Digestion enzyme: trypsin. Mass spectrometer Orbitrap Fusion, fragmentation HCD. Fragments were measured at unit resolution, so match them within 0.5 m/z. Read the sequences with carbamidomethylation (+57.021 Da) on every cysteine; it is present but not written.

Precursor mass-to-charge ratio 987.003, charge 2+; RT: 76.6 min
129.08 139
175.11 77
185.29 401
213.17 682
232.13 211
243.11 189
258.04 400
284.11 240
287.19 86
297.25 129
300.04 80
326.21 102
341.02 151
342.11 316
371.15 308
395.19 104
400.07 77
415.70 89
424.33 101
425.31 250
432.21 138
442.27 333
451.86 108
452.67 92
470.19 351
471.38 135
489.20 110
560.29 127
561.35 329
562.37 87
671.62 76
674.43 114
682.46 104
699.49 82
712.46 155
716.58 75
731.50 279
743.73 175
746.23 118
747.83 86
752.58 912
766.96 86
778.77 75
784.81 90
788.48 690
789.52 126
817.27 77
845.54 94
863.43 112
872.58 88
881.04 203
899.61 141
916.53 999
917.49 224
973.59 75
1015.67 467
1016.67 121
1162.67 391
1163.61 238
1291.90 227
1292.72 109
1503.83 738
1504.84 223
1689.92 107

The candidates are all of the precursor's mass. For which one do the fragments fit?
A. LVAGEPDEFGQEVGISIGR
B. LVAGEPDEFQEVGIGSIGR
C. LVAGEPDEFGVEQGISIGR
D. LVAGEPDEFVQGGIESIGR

The answer is D. The matched b and y ions number 17 for A, 18 for B, 17 for C and 22 for D.

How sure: near certain
Explained peaks: {"y1": 175.11, "a2": 185.29, "b2": 213.17, "y2": 232.13, "b3": 284.11, "y4": 432.21, "a5": 442.27, "b5": 470.19, "b5 13C": 471.38, "y5": 561.35, "y5 13C": 562.37, "y6": 674.43, "b7": 682.46, "y7": 731.50, "y14(2+)": 752.58, "y8": 788.48, "y8 13C": 789.52, "y15(2+)": 817.27, "y16(2+)": 845.54, "y17(2+)": 881.04, "y9": 916.53, "y9 13C": 917.49, "y10": 1015.67, "y10 13C": 1016.67, "y11": 1162.67, "y11 13C": 1163.61, "y12": 1291.90, "y12 13C": 1292.72, "y14": 1503.83, "y14 13C": 1504.84, "y16": 1689.92}